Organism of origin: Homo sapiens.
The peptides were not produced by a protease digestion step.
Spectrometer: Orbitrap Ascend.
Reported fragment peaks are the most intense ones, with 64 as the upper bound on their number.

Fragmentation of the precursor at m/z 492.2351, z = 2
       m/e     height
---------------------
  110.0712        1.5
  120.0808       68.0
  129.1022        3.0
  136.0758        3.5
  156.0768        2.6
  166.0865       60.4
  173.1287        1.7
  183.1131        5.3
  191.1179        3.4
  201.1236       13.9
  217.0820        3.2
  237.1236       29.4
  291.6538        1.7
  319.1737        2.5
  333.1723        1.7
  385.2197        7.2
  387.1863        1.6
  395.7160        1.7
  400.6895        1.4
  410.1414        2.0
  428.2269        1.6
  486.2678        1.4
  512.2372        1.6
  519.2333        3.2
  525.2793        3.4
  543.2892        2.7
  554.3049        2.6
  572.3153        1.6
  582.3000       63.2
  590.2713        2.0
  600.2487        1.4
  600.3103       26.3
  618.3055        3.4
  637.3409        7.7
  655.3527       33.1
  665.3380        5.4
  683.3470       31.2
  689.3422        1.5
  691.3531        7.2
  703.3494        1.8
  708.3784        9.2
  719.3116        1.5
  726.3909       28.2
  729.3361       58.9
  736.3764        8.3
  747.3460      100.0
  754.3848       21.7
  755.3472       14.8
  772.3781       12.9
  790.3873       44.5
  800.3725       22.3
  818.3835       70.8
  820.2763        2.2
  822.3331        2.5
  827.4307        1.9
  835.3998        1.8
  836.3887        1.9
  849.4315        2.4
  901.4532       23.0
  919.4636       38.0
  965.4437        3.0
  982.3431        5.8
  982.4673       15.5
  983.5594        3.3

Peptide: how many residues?
Its length is 9 residues.

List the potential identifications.
EVRTGGM[+15.9949]AF, 0.99

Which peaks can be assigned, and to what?
120.0808 -> F immonium | 166.0865 -> y1 | 201.1236 -> a2 | 237.1236 -> y2 | 291.6538 -> b6-H2O²⁺ | 385.2197 -> b3 | 400.6895 -> b8-H2O²⁺ | 486.2678 -> b4 | 525.2793 -> b5-H2O | 543.2892 -> b5 | 572.3153 -> a6 | 582.3000 -> b6-H2O | 600.3103 -> b6 | 683.3470 -> b7-CH4SO | 691.3531 -> y7-CH4SO | 729.3361 -> b7-H2O | 747.3460 -> b7 | 754.3848 -> b8-CH4SO | 755.3472 -> y7 | 790.3873 -> a8 | 800.3725 -> b8-H2O | 818.3835 -> b8

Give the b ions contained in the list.
b3, b4, b5, b6, b7 and b8.

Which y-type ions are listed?
y1, y2 and y7.

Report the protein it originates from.
Fatty acid synthase (FASN, P49327), residues 674 to 682.

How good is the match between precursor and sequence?
With a calculated m/z of 492.2344, the error comes to +1.5 ppm.